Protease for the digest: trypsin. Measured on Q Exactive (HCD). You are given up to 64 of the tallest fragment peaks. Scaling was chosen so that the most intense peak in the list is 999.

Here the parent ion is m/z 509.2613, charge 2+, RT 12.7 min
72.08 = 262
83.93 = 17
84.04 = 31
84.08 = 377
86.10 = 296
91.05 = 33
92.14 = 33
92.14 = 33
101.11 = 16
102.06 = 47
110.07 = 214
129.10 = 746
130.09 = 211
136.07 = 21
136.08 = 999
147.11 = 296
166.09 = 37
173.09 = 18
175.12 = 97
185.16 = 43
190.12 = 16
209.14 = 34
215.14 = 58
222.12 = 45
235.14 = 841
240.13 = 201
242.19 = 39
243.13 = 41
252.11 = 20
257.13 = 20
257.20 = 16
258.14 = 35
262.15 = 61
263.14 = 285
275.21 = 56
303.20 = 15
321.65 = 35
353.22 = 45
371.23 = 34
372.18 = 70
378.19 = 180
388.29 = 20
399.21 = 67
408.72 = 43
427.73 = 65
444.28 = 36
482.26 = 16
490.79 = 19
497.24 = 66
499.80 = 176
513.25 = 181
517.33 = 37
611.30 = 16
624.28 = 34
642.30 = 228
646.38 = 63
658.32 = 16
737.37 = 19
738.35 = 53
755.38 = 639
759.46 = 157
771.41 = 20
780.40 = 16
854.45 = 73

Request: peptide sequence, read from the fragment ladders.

The precursor has m/z 509.2613 and charge 2+, which gives a neutral mass of 1016.508 Da.

y series, reading in from the C-terminus, initial value water plus a proton (19.018):
y1 175.12: +156.10 = R
y2 262.15: +87.03 = S
y3 399.21: +137.06 = H
y4 513.25: +114.04 = N
y5 642.30: +129.05 = E
y6 755.38: +113.08 = L/I
y7 854.45: +99.07 = V
MH+ exceeds the last y ion by 163.07, corresponding to Y

The peptide comes out as YVLENHSR, calculated mass 1016.504 Da. These steps cannot tell L from I.

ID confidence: confident
Labelled peaks:
72.08: V immonium
84.04: E-H2O immonium
86.10: L/I immonium
102.06: E immonium
110.07: H immonium
136.08: Y immonium
175.12: y1
215.14: int. LE-CO
235.14: a2
243.13: int. LE
252.11: int. NH
257.13: y4²⁺
262.15: y2
263.14: b2
321.65: y5²⁺
378.19: y6²⁺
399.21: y3
427.73: y7²⁺
513.25: y4
624.28: y5-H2O
642.30: y5
737.37: y6-H2O
738.35: b6-H2O
755.38: y6
854.45: y7
Probable co-eluting peptide: KIEEEIKK [z=2] - y1 147.11, b2 242.19, y2 275.21, b3 371.23, y3 388.29, y4 517.33, y5 646.38